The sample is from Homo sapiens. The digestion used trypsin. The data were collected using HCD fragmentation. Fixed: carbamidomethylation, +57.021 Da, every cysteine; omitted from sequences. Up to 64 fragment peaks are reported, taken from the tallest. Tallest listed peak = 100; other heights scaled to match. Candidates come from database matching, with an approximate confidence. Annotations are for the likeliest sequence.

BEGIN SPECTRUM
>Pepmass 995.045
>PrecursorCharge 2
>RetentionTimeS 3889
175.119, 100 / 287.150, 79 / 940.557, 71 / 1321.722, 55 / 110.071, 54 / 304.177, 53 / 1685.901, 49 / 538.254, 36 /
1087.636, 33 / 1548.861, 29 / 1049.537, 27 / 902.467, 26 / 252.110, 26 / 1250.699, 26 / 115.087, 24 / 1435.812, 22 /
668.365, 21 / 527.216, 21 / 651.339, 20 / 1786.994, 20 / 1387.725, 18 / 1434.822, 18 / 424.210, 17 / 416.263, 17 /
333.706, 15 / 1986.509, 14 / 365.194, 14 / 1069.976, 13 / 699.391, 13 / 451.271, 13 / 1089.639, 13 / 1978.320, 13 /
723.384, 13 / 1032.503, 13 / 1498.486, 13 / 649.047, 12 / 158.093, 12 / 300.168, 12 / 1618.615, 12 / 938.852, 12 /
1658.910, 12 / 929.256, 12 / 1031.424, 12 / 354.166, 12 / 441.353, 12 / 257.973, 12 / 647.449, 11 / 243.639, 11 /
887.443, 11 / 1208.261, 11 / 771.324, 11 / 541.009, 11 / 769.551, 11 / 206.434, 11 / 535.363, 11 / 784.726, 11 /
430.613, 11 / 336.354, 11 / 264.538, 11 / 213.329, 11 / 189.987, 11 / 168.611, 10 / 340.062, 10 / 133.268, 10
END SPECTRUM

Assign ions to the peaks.
y1 +R 175.119, y4 +VAA 416.263, y9 940.557, y10 +F 1087.636, y11 +Y 1250.699, y12 +A 1321.722, y13 +I 1434.822, y14 +N 1548.861, y15 +H 1685.901, b2 +FR 304.177, b5 +HNI 668.365, b7 +AY 902.467, b8 +F 1049.537, b11 +PQI 1387.725, y1-17 158.093, y3-17 300.168, b2-17 287.150, b3-17 424.210, b4-17 538.254, b5-17 651.339, b8-17 1032.503, int(HN) 252.110, int(HNI) 365.194, imm(H) 110.071

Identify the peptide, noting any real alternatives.
FRHNIAYFPQIVSVAAR (0.99)

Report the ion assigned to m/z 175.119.
Ion y1 is the peak at m/z 175.119: the last residue (R), charge 1+.